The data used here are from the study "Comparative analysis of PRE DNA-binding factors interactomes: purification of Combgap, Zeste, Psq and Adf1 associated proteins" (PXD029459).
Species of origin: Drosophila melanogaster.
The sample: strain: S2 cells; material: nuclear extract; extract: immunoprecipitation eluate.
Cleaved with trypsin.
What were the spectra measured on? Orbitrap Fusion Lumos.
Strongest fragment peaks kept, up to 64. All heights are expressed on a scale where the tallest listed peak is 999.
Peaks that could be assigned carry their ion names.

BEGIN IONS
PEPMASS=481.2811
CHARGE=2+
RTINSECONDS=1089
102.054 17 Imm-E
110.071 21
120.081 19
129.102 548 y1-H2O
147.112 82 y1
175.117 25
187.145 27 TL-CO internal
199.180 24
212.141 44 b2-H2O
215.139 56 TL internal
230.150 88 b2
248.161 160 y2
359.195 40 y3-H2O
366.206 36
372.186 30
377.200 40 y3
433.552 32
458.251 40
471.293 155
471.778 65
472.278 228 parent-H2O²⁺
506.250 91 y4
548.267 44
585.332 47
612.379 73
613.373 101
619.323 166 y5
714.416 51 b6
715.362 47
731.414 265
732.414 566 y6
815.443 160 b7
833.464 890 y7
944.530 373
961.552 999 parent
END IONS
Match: KTLIEETK - 99%
Theoretical neutral mass: 960.5492 Da
Mass error: -1.6 ppm
From protein: ATPase family AAA domain-containing protein 3A homolog (bor, Q9VEX6)
Protein positions: 123-130
Taxon: Drosophila melanogaster
Precursor neutral mass: 960.548 Da
Stretches of unproven order: none